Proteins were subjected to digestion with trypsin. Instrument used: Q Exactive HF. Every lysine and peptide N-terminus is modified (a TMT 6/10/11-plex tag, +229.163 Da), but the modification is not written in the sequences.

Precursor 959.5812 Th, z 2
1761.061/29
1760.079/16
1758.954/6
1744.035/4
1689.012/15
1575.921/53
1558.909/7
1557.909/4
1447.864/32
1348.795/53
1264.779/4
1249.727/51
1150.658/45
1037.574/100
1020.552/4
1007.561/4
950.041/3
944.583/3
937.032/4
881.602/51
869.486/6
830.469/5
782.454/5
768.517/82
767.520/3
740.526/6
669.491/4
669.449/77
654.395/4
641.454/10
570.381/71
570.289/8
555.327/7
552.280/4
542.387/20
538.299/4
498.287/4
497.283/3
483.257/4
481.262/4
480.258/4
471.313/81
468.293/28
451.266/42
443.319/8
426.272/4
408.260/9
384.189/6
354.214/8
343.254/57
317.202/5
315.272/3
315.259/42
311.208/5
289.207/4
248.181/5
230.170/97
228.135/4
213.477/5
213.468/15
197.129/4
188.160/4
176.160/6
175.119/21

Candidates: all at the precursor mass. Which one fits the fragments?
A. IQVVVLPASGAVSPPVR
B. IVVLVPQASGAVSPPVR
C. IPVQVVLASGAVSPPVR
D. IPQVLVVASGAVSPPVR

A fits best. Counting the matched b and y ions gives 19 for A, 10 for B, 10 for C and 10 for D.

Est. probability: 99%
Assignments:
1037.574  y11
230.170  intact tag
768.517  b5
471.313  b2
669.449  b4
570.381  b3
343.254  b1
1348.795  y14
1575.921  y16
881.602  b6
1249.727  y13
1150.658  y12
451.266  y4-17
315.259  a1
1447.864  y15
468.293  y4
175.119  y1
542.387  a3
641.454  a4
443.319  a2
354.214  y3-17
555.327  y5
384.189  int PASGA
740.526  a5
869.486  y9
782.454  y8
1020.552  y11-17
197.129  int PV
538.299  y5-17
426.272  int QVVV
1264.779  b11
654.395  y6
228.135  int QV
483.257  int PASGAV
1557.909  y16-18